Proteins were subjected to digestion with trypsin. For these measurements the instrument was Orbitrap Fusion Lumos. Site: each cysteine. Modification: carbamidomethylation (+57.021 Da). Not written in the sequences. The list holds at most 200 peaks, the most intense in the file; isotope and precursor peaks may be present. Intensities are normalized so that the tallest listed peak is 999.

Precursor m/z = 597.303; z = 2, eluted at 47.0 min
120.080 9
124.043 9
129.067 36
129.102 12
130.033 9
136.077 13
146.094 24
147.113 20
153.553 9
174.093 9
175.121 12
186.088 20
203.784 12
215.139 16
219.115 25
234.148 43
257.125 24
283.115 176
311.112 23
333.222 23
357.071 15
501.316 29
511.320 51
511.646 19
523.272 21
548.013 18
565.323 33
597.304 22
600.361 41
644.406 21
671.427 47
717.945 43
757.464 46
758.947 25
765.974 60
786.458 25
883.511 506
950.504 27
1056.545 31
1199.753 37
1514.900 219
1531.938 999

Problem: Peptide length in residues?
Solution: Peptide length = 11 residues.

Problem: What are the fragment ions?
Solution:
ion	m/z
y1	175.121
y5	501.316
y7	671.427
y8	786.458
y9	883.511
b2	311.112
a2	283.115
imm. Y	136.077

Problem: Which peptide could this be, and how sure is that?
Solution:
1. M[+15.9949]YPDGLAALAR: 99%